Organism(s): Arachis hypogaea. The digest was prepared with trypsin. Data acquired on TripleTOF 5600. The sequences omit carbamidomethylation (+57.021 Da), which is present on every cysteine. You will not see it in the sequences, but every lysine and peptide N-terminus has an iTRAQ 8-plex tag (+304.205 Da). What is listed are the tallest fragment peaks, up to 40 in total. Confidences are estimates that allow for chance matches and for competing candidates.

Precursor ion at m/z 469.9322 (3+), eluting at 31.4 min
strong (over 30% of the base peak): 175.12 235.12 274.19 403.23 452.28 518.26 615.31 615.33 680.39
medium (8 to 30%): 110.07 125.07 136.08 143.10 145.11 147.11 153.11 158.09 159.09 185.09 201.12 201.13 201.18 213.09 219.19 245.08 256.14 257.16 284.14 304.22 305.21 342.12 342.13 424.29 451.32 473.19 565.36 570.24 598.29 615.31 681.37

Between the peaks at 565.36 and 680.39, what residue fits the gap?
The interval measures 115.03 and matches aspartate (D), residue mass 115.03.

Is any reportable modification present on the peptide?
No, none to report.

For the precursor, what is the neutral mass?
Neutral mass: 1406.775 Da; formula: (m/z − 1.00728) × 3.

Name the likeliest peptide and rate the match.
FIDIPDEVR
ID confidence: near certain, 99%
Competing matches: none in contention

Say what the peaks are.
680.39: b3 | 452.28: b1 | 274.19: y2 | 403.23: y3 | 518.26: y4 | 175.12: y1 | 213.09: internal-PD | 158.09: y1-17 | 424.29: a1 | 245.08: internal-DE | 185.09: internal-PD-28 | 598.29: y5-17 | 257.16: y2-17 | 615.31: y5 | 565.36: b2

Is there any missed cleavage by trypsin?
The peptide contains none.